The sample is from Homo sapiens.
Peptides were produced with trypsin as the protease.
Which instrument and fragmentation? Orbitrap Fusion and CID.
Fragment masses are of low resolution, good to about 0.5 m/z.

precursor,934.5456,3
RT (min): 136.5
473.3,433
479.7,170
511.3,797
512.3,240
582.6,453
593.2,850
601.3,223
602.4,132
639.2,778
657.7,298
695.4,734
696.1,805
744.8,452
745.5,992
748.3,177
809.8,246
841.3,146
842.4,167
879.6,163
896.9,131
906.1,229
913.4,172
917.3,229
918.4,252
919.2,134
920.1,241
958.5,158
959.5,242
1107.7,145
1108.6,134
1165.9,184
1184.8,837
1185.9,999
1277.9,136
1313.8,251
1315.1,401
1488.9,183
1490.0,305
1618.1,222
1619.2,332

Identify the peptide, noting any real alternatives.
[TMT6plex]-APIPQK[Acetyl]QEILVEPEPLFGAPK[TMT6plex] - confident, 99%

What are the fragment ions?
y2 = 473.3 | y7^2+ = 479.7 | b3 = 511.3 | b3 13C = 512.3 | b8^2+ = 582.6 | y4 = 601.3 | b9^2+ = 639.2 | y10^2+ = 657.7 | b10^2+ = 695.4 | b11^2+ = 744.8 | y5 = 748.3 | b12^2+ = 809.8 | y7 = 958.5 | y9 = 1184.8 | y10 = 1313.8 | b11 = 1488.9 | b12 = 1618.1

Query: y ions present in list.
y2, y4, y5, y7, y9 and y10.

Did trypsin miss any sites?
Missed sites: 0.

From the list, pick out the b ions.
b3, b8, b9, b10, b11 and b12.

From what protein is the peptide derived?
UBX domain-containing protein 7 (UBXN7, O94888), residues 79 to 99.